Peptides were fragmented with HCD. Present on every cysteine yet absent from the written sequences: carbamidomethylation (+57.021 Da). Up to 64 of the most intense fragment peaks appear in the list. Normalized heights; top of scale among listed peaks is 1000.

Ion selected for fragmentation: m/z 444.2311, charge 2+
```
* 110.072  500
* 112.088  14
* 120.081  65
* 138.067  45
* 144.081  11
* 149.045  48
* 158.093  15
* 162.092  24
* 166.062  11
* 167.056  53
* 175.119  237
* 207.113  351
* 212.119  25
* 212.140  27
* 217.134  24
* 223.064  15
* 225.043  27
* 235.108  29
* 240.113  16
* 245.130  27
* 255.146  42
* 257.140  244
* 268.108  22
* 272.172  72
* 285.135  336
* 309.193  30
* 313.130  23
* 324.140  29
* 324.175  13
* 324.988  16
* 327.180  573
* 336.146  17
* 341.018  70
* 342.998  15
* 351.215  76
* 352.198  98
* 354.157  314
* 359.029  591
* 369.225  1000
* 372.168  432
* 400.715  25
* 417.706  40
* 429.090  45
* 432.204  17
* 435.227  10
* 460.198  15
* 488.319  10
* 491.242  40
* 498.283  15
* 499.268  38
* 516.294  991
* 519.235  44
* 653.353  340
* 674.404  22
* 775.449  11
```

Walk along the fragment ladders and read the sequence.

Neutral precursor mass: 886.448 Da, from m/z 444.2311 at charge 2+.

The y-ion series, read from the C-terminus, with a start of 19.018 (water plus a proton):
y1 175.119: +156.101 = R
y2 272.172: +97.053 = P
y3 369.225: +97.053 = P
y4 516.294: +147.069 = F
y5 653.353: +137.059 = H
Mass difference, last y ion to MH+: 234.10 = a mass that would fit A + Y, or F + S, or H + P

b-ion series, N-terminus onward, starting at 1.007 (a proton):
b2 235.108: +234.101 = a mass that would fit A + Y, or F + S, or H + P
b3 372.168: +137.060 = H
b4 519.235: +147.067 = F
From the end of the b ladder to the whole peptide (MH+, less water): 350.21 = residues not identified by this step

Sequence with mass gaps: [234.101 Da]HFPPR.

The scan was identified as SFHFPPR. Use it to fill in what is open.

234.101 = SF (calculated 234.100)
Calculated mass 886.445 Da; observed 886.448 Da.

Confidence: high, 99%
Peaks accounted for: H immonium (110.072); R-NH3 immonium (112.088); F immonium (120.081); y1-NH3 (158.093); y1 (175.119); a2 (207.113); int FP-CO (217.134); b2 (235.108); int FP (245.130); y2-NH3 (255.146); int FH-CO (257.140); y2 (272.172); int FH (285.135); y5++ (327.180); y3-H2O (351.215); y3-NH3 (352.198); b3-H2O (354.157); y3 (369.225); b3 (372.168); y6++ (400.715); int FHF (432.204); parent-H2O++ (435.227); a4 (491.242); y4-H2O (498.283); y4-NH3 (499.268); y4 (516.294); b4 (519.235); y5 (653.353)